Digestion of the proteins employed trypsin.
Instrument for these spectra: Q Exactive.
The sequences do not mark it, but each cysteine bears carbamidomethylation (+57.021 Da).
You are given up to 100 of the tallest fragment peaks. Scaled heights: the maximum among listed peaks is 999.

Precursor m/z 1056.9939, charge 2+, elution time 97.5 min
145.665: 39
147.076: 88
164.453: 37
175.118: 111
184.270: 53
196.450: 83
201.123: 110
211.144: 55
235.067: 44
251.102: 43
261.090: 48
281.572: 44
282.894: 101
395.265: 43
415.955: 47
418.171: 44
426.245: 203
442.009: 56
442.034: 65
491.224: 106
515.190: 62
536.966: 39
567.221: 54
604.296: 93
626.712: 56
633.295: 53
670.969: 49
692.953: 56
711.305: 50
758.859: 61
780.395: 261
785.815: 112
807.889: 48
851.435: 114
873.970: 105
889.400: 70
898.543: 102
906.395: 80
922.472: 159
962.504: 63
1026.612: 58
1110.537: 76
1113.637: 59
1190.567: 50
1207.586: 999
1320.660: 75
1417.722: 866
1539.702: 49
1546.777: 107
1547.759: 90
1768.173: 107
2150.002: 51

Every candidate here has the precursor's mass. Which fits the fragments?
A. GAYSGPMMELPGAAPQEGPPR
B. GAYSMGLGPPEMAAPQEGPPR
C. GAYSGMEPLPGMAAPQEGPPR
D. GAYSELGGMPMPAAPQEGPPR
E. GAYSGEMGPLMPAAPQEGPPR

C, which is GAYSGMEPLPGMAAPQEGPPR.

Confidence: 0.99
Peak labels:
175.118 y1
211.144 int. PL
251.102 int. YS
261.090 int. ME
418.171 b5-H2O
426.245 y4
567.221 b6
604.296 y12 2+
780.395 y7
851.435 y8
906.395 b9
922.472 y9
1110.537 y11
1190.567 y12-NH3
1207.586 y12
1320.660 y13
1417.722 y14